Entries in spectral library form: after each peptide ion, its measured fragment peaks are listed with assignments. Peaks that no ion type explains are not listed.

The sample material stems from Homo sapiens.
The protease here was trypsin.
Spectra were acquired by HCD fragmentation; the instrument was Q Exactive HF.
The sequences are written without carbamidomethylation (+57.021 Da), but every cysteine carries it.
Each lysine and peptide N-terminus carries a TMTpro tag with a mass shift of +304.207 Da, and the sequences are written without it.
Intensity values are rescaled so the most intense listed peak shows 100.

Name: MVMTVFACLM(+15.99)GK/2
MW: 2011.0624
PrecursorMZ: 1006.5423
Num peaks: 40
120.081 4 imm. F
305.215 42 cleaved tag
408.260 26 a1
436.256 100 b1
451.321 30 y1
507.329 14 a2
508.342 59 y2
535.324 74 b2
591.380 40 y3-CH4SO
638.371 6 a3
655.378 13 y3
666.365 50 b3
704.464 16 y4-CH4SO
739.419 7 a4
749.402 16 b4-H2O
767.413 55 b4
838.485 11 a5
848.471 28 b5-H2O
864.496 28 y5-CH4SO
866.482 50 b5
928.488 12 y5
935.532 25 y6-CH4SO
974.541 43 parent-CH4SO(2+)
985.556 7 a6
999.529 12 y6
1013.551 37 b6
1082.601 31 y7-CH4SO
1084.588 35 b7
1146.598 14 y7
1181.677 9 y8-CH4SO
1244.619 19 b8
1282.723 14 y9-CH4SO
1329.713 3 a9
1346.716 5 y9
1357.703 9 b9
1413.756 12 y10-CH4SO
1440.739 7 b10-CH4SO
1477.762 4 y10
1512.829 9 y11-CH4SO
1576.825 3 y11
Probability: 0.99

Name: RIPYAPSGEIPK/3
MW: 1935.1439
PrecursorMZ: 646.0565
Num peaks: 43
102.055 2 imm. E
157.098 2 int PS-CO
185.092 4 int PS
224.103 2 int PSG-H2O
231.162 5 b1(2+)
242.114 3 int PSG
274.103 2 int SGE
274.690 18 y2(2+)
305.215 8 cleaved tag
327.717 3 b3-NH3(2+)
332.161 2 int PYA
371.157 13 int PSGE
387.237 15 y4-NH3(2+)
417.761 4 b4(2+)
451.320 26 y1
453.280 5 b5(2+)
461.315 10 b1
484.240 3 int PSGEI
545.321 5 b7(2+)
546.405 4 a2
548.373 100 y2
557.374 18 b2-NH3
573.836 6 b8(2+)
574.399 3 b2
624.358 24 y9-H2O(2+)
638.355 51 b9(2+)
661.459 6 y3
694.898 7 b10(2+)
806.523 5 a4
817.491 7 b4-NH3
834.518 4 b4
847.521 2 y5
877.561 11 a5
888.520 25 b5-NH3
905.556 10 b5
934.552 2 y6
1031.612 5 y7
1146.665 3 b8
1247.708 26 y9-H2O
1258.681 3 b9-NH3
1275.704 50 b9
1360.793 19 a10
1388.785 8 b10
Probability: 0.99

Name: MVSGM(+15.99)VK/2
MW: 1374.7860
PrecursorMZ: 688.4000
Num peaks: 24
305.215 19 cleaved tag
408.260 9 a1
436.256 39 b1
451.321 36 y1
507.329 5 a2
535.324 22 b2
550.389 10 y2
594.361 2 a3
622.358 12 b3
633.431 4 y3-CH4SO
656.402 100 parent-CH4SO(2+)
679.378 8 b4
690.449 11 y4-CH4SO
697.420 1 y3
754.440 3 y4
762.415 10 b5-CH4SO
777.481 17 y5-CH4SO
826.412 4 b5
841.479 6 y5
861.483 10 b6-CH4SO
876.549 12 y6-CH4SO
897.487 1 a6
925.482 4 b6
940.548 4 y6
Probability: 0.99

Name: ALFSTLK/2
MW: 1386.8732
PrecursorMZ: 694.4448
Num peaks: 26
120.081 3 imm. F
261.160 2 int LF
305.215 44 cleaved tag
348.257 30 a1
376.252 100 b1
451.321 86 y1
461.341 11 a2
489.337 61 b2
564.406 31 y2
608.412 16 a3
636.406 45 b3
647.445 3 y3-H2O
665.453 25 y3
685.438 3 parent-H2O(2+)
705.427 9 b4-H2O
723.438 26 b4
734.476 4 y4-H2O
752.486 39 y4
796.490 5 a5
806.474 23 b5-H2O
824.485 32 b5
899.555 32 y5
909.575 7 a6
919.559 11 b6-H2O
937.568 20 b6
1012.637 19 y6
Probability: 0.99